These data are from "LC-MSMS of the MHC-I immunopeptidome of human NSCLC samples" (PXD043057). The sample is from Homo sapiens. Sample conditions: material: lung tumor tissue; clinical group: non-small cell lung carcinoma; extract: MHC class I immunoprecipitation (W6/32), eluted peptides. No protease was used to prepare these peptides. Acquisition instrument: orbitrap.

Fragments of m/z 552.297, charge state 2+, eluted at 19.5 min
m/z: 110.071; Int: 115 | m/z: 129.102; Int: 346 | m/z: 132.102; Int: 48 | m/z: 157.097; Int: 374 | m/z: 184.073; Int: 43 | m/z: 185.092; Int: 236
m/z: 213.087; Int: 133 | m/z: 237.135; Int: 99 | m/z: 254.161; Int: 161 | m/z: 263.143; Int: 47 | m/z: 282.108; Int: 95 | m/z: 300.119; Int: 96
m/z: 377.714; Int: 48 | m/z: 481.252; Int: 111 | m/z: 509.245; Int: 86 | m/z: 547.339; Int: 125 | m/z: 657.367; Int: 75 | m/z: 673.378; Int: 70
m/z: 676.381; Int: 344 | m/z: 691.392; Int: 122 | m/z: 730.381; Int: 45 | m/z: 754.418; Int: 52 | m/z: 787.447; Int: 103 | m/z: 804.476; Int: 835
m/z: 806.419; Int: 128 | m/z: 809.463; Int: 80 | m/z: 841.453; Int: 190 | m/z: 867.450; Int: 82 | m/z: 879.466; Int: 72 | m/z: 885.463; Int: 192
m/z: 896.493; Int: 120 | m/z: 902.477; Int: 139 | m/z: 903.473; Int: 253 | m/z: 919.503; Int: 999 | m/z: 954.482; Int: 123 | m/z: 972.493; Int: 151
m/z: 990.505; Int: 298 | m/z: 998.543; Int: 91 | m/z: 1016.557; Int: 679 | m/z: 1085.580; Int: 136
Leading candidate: SPDKERKMI (almost certain)
Mods: none
Formula: C46H82N14O15S
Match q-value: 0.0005
Protein's organism: Homo sapiens
Measured neutral mass: 1102.579 Da
Order not shown by the fragments: R6-K7
Assigned peaks:
132.10: y1
263.14: y2
547.34: y4
676.38: y5
804.48: y6
919.50: y7
1016.56: y8
185.09: b2
300.12: b3
841.45: b7
972.49: b8
787.45: y6-NH3
902.48: y7-NH3
998.54: y8-H2O
282.11: b3-H2O
954.48: b8-H2O
157.10: a2
213.09: internal PD
754.42: internal PDKERK